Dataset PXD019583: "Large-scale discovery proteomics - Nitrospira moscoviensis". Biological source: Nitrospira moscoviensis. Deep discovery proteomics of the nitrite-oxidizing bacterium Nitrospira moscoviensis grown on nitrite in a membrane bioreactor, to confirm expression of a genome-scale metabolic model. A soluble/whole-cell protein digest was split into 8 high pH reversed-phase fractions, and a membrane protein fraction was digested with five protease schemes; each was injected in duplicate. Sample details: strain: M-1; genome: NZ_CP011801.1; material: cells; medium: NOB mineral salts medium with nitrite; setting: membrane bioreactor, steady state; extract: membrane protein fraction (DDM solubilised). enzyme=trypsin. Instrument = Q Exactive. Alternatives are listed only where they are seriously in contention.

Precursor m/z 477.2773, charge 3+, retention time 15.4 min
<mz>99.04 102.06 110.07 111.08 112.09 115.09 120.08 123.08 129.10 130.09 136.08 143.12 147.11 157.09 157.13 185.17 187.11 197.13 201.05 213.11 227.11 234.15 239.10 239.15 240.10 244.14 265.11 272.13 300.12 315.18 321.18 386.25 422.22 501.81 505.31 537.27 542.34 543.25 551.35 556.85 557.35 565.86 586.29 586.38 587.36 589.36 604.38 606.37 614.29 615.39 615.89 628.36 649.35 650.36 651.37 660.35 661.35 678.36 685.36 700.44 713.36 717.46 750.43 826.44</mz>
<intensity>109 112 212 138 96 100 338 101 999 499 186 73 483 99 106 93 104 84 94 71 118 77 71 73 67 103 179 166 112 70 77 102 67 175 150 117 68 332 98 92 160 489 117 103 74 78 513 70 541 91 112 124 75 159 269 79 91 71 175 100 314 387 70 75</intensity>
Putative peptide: [Formyl]-GDVSRAVIVRTTK
Estimated confidence: fairly high
PTMs: formylation on the N-terminus
Molecular formula: C60H108N20O20
Monoisotopic mass: 1428.8049 Da
Error: +3.6 ppm
Cleavages seen: 8 of 12
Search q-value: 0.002
Source protein: Large ribosomal subunit protein uL14 (rplN, A0A0K2G9V3)
Residues: 55-67
Taxon: Nitrospira moscoviensis
Observed mass: 1428.810 Da
Assigned peaks: y1 147.11, y4 505.31, y5 604.38, y6 717.46, y10++ 565.86, y11++ 615.39, b2 201.05, b3 300.12, b5 543.25, b6 614.29, b7 713.36, b8 826.44, y1-H2O 129.10, y1-NH3 130.09, y5-H2O 586.38, y5-NH3 587.36, y6-NH3 700.44, y10-H2O++ 556.85, y10-NH3++ 557.35, a6 586.29, a7 685.36, int VS 187.11, int SR 244.14, int SRA 315.18, immonium R-NH3 112.09, y11++ M+1 615.89